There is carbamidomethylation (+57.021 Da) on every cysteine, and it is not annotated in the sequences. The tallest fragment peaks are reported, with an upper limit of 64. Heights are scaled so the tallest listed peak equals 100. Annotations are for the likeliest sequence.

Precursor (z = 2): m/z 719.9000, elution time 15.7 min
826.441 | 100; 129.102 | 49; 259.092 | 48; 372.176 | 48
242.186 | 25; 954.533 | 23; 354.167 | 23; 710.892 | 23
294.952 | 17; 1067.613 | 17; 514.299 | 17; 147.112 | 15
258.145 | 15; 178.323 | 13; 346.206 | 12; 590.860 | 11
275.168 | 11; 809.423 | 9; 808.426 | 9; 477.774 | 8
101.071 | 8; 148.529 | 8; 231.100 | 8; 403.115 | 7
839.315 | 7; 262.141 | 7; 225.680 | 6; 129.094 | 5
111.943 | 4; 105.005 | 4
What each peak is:
* 147.112 = y1 +K
* 275.168 = y2 +Q
* 346.206 = y3 +A
* 514.299 = y5 +PA
* 826.441 = y8 +PTN
* 954.533 = y9 +K
* 477.774 = y9^2+
* 1067.613 = y10 +L
* 590.860 = y11^2+ +L
* 259.092 = b2 +EE
* 372.176 = b3 +L
* 129.102 = y1-H2O
* 258.145 = y2-NH3
* 808.426 = y8-H2O
* 809.423 = y8-NH3
* 354.167 = b3-H2O
* 231.100 = a2
* 710.892 = parent-H2O^2+
* 242.186 = int(LK)
* 101.071 = immonium Q
Putative IDs:
1. EELLKPTNPAAQK | almost certain, 99%
Modified residues: none | Molecular formula: C63H107N17O21 | Mass error: +1.9 ppm | Explained intensity: 86% | Backbone bonds with an ion: 8 of 12 | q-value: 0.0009

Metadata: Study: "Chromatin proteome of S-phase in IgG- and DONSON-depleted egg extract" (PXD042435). Species of origin: Xenopus laevis. Replicating chromatin from Xenopus laevis egg extract was isolated in mid S-phase to test the role of DONSON in DNA replication. Extract was immunodepleted with control IgG or DONSON antibodies, and the chromatin proteome was analysed by mass spectrometry after gel fractionation. The protease used was trypsin. The mass spectrometer was Orbitrap Fusion Lumos.